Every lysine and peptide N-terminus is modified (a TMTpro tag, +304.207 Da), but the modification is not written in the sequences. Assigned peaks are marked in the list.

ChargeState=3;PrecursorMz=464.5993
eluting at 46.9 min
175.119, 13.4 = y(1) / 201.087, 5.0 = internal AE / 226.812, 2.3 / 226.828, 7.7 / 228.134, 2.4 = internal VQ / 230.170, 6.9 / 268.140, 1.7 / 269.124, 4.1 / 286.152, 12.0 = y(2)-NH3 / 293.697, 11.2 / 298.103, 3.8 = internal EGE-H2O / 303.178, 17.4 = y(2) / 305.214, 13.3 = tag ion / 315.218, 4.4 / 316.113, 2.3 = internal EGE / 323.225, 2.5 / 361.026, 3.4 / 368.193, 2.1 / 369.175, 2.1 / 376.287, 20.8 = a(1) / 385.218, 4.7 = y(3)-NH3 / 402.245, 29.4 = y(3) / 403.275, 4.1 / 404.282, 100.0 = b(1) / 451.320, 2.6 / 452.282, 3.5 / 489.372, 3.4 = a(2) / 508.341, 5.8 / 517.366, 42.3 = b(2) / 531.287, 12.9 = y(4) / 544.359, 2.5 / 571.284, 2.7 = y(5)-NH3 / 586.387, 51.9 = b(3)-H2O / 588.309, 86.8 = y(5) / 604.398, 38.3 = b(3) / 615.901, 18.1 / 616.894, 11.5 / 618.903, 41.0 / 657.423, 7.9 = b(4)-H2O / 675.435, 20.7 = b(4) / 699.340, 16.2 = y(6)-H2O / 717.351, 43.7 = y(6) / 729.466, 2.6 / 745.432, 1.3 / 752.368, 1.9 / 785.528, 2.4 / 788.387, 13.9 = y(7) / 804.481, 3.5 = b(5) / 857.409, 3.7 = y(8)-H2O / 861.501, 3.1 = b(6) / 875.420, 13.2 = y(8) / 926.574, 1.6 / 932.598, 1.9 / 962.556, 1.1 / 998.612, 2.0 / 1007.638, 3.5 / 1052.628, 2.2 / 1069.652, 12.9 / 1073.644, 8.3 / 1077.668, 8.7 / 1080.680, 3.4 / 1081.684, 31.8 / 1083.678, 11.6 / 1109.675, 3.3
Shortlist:
#1 VISAEGEVQR (99%)
Mods: only the fixed ones
Chemical formula: C53[13C]7H103N15[15N]2O20
Monoisotopic mass: 1390.7741 Da
Intensity explained: 71%
Bond coverage: 9 of 9
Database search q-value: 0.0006
Order not fixed by the main ion series: none

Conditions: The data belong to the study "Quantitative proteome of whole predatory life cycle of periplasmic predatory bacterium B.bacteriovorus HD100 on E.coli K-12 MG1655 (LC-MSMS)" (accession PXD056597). The sample was prepared from Bdellovibrio bacteriovorus HD100. Recorded for this sample: strain: HD100 and K-12 MG1655; material: cell pellet; genotype: wild type; medium: Ca/HEPES buffer. Proteins were digested with trypsin. Instrument for these spectra: Orbitrap Fusion Lumos.